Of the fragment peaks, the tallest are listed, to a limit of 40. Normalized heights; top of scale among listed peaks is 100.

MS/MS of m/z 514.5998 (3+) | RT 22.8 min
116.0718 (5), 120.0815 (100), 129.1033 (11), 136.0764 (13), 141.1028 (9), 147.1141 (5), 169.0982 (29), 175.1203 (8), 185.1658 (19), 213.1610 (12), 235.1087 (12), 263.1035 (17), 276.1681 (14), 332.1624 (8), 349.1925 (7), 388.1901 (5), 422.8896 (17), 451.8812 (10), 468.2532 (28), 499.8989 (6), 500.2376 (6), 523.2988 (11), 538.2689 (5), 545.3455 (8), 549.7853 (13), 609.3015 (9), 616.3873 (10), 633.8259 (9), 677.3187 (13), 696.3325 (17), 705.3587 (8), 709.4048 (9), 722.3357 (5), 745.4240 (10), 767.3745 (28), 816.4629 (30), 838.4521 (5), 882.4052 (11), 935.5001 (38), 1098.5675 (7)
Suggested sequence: GAFPAYPESVYGKR (confidence 0.99)
Modifications: none | Error: +6.6 ppm | Cleavages seen: 7 of 13 | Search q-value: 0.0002 | Source protein: Ribonucleoside-diphosphate reductase (C3Y92_19175, A0A4P6HQG1) | Order not shown by the fragments: G1-F3, P4-A5, S9-V10, Y11-K13
Assignments: {"F immonium": 120.0815, "Y immonium": 136.0764, "int. PA-28": 141.1028, "int. PA": 169.0982, "y1": 175.1203, "int. AY": 235.1087, "int. PAY": 332.1624, "y11(3+)": 422.8896, "y8(2+)": 468.2532, "y4": 523.2988, "y9(2+)": 549.7853, "y11(2+)": 633.8259, "y6": 709.4048, "y7": 838.4521, "y8": 935.5001, "y9": 1098.5675}
Further peaks fit a co-eluting peptide: FDASAFDTR (2+, m/z 515.24): b2 263.1035, y2 276.1681, y4 538.2689, y5 609.3015, y6 696.3325, y7 767.3745, y8 882.4052

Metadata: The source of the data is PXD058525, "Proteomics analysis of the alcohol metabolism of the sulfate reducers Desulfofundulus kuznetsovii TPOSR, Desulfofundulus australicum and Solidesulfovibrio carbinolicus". Digested with trypsin. Recorded with HCD fragmentation (instrument: Orbitrap Exploris 480).